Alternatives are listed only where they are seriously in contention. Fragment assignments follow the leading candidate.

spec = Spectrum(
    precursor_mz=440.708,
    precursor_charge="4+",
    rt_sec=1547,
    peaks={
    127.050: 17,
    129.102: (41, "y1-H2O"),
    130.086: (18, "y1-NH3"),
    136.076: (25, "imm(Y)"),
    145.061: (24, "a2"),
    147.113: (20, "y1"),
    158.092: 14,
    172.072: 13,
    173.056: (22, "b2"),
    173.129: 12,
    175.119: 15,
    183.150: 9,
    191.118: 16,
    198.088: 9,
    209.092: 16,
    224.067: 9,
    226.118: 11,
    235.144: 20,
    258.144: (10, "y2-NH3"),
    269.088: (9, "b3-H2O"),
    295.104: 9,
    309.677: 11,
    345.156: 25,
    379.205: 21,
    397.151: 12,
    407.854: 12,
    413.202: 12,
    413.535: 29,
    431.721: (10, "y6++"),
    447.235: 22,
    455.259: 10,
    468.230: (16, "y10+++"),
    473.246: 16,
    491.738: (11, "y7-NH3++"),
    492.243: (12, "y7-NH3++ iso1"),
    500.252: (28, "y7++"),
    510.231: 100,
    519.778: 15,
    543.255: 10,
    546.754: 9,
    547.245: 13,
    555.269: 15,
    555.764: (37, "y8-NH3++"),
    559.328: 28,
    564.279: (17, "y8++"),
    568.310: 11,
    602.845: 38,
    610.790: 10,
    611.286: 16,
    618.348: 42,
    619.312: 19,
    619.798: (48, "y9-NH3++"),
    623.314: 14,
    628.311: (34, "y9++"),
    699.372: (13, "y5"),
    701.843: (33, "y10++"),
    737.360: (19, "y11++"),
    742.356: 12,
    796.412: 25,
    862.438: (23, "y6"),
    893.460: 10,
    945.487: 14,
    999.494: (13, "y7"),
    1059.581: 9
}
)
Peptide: N(deam)GNAFQQHYMRHQK (70%); alternatively NGN(deam)AFQQHYMRHQK (25%)
Same sequence; the site is what is uncertain.
Precursor neutral mass: 1758.803 Da

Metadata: Species: Homo sapiens. The sample: strain: U2OS; treatment: hydroxyurea; time: 24 h; extract: His10-SUMO-2 conjugate purification (denaturing). For digestion, trypsin was used. How were the ions fragmented? By HCD.